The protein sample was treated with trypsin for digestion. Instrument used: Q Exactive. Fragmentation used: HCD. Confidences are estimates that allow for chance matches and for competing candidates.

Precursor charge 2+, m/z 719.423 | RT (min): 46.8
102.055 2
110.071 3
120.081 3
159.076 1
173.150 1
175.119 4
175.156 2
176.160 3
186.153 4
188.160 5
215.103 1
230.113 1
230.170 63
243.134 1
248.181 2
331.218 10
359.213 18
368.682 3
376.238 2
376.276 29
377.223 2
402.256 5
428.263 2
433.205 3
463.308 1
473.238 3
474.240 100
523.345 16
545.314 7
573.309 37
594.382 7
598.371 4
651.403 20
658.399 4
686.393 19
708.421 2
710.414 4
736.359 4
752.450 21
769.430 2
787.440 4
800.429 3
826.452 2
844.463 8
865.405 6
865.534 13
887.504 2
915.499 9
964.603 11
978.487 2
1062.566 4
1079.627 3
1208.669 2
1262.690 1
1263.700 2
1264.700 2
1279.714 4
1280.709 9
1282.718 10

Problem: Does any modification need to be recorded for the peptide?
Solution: Yes - a TMT 6/10/11-plex tag on the N-terminus and a TMT 6/10/11-plex tag on K9.

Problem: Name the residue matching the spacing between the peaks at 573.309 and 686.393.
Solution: The distance between the peaks is 113.084, which fits the residue mass of leucine or isoleucine (L/I), 113.084.

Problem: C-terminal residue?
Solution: The residue is lysine (K).

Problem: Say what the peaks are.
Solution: 102.06 (E immonium), 120.08 (F immonium), 159.08 (internal TG), 215.10 (internal DV), 230.11 (internal TGA), 230.17 (cleaved tag), 331.22 (a1+), 359.21 (b1+), 376.28 (y1+), 474.24 (b2+), 523.35 (y2+), 545.31 (a3+), 573.31 (b3+), 594.38 (y3+), 651.40 (y4+), 658.40 (a4+), 686.39 (b4+), 710.41 (parent-H2O++), 752.45 (y5+), 769.43 (b5-H2O+), 787.44 (b5+), 826.45 (b6-H2O+), 844.46 (b6+), 865.53 (y6+), 887.50 (a7+), 915.50 (b7+), 964.60 (y7+), 1062.57 (b8+), 1079.63 (y8+)

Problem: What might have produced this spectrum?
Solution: (+229.16)-EDVITGAFK(+229.16)
Probability correct: 0.99
Alternative assignments: nothing close

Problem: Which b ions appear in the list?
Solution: b1, b2, b3, b4, b5, b6, b7 and b8.